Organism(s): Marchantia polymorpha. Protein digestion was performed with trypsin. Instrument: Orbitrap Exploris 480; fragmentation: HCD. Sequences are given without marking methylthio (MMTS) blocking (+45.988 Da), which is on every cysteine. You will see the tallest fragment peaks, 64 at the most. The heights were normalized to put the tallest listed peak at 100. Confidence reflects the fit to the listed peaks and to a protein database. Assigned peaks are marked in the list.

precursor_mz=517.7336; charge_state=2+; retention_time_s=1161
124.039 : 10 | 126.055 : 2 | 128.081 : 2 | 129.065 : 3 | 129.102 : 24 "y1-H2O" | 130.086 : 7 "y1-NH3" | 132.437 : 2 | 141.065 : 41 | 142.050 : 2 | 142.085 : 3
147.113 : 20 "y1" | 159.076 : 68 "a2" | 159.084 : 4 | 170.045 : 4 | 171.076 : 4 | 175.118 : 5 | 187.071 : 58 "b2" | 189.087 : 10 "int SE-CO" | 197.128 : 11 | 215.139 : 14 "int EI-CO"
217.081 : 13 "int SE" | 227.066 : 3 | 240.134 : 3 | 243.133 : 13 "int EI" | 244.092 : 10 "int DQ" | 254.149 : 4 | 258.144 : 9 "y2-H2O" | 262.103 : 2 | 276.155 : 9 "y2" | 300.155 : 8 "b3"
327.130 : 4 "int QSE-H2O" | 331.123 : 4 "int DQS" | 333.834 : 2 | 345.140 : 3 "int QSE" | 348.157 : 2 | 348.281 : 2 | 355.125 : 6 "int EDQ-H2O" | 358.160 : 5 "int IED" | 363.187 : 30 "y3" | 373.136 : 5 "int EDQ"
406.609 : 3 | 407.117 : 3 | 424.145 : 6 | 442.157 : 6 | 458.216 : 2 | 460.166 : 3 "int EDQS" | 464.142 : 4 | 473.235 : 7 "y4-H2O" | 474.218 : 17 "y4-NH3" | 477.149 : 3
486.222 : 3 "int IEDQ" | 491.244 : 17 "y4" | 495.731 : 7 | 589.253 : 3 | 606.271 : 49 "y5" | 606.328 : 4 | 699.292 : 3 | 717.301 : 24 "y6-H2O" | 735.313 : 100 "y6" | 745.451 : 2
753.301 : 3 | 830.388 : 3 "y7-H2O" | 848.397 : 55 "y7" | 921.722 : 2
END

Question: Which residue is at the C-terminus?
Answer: Lysine, K.

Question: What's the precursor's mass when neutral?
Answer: Using (m/z − 1.00728) × 2, the mass is 1033.453 Da.

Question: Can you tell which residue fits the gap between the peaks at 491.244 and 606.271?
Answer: Taking the difference yields 115.027, in agreement with aspartate (D), residue mass 115.027.

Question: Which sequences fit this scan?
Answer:
- GEIEDQSEK - 0.99

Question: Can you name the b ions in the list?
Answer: b2 and b3.